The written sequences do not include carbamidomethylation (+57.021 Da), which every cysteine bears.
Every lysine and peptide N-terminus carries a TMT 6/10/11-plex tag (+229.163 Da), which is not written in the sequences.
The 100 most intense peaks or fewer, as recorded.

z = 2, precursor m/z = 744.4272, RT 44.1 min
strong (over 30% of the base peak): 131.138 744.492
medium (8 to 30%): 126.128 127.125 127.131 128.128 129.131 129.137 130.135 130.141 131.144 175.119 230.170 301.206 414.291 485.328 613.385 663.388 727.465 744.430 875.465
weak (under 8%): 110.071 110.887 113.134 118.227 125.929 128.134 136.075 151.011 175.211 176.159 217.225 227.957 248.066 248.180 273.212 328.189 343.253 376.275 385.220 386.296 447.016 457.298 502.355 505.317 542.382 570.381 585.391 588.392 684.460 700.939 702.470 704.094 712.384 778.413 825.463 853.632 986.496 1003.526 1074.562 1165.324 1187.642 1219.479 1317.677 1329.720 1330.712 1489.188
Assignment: ALAQPDSAEK (prob. 0.99)
PTMs: only the fixed ones
Theoretical neutral mass: 1486.8397 Da
Share of listed intensity explained: 61%
Cleavages seen: 8 of 9
Organism: Drosophila melanogaster
Measured neutral mass: 1486.840 Da
Interpreted peaks: 126.128 reporter ion, 127.125 reporter ion, 127.131 reporter ion, 128.128 reporter ion, 128.134 reporter ion, 129.131 reporter ion, 129.137 reporter ion, 130.135 reporter ion, 130.141 reporter ion, 131.138 reporter ion, 131.144 reporter ion, 230.170 intact tag, 273.212 a1, 301.206 b1, 376.275 y1, 386.296 a2, 414.291 b2, 485.328 b3, 505.317 y2, 585.391 a4, 613.385 b4, 663.388 y4, 744.430 precursor(2+), 778.413 y5, 825.463 b6, 875.465 y6, 986.496 y7-17, 1003.526 y7, 1074.562 y8, 1187.642 y9

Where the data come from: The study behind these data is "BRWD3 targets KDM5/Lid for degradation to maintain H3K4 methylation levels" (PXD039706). This sample is of Drosophila melanogaster origin. Sample details: material: embryos; time: 18-24 h after egg laying; extract: anti-HA immunoprecipitation; mixed conditions: BRWD3-HA IP and Oregon-R control IP, 3 replicates each. Enzymatic digestion was performed using trypsin. The measurements used Orbitrap Fusion as the mass spectrometer and HCD for fragmentation.